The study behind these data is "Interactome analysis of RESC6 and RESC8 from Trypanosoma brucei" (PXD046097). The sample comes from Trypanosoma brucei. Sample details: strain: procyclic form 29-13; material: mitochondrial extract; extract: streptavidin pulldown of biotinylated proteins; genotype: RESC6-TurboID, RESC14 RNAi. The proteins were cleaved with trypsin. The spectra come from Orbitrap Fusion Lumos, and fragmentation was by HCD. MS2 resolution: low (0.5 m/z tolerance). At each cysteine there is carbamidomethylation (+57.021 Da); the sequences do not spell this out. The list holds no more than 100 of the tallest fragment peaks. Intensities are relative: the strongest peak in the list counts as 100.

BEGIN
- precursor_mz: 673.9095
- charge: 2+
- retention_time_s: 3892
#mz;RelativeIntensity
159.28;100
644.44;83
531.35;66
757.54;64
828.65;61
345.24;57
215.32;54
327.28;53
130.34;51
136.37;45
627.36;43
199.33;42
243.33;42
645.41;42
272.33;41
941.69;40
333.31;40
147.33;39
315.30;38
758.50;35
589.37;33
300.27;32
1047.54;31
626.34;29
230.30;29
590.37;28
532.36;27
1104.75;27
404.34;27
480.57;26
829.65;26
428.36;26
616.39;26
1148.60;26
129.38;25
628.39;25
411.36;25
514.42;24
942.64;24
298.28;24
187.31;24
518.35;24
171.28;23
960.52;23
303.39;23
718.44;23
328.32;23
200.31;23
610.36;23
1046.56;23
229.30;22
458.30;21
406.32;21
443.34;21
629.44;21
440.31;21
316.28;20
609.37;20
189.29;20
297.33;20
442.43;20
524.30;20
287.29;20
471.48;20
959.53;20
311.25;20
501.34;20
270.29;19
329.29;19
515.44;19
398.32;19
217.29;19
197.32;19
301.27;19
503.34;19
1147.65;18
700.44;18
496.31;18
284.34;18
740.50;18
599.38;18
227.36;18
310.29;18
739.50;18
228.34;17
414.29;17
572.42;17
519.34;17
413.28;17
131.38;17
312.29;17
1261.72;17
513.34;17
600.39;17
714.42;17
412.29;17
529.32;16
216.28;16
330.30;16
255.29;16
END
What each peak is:
147.33	y1
303.39	y2
531.35	y4
644.44	y5
757.54	y6
828.65	y7
941.69	y8
471.48	y8 2+
1104.75	y9
243.33	b2
406.32	b3
519.34	b4
513.34	y4-H2O
740.50	y6-NH3
501.34	b4-H2O
572.42	b5-H2O
215.32	a2
532.36	y4 M+1
645.41	y5 M+1
758.50	y6 M+1
829.65	y7 M+1
942.64	y8 M+1
Candidate sequences:
- ELYLALLLDRK	confident, 99%
PTMs: none
Elemental formula: C63H107N15O17
Matched intensity: 29%
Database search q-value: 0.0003
Protein's organism: Trypanosoma brucei
Observed mass: 1345.804 Da
Residues the ladder does not order: E1-L2, L8-D9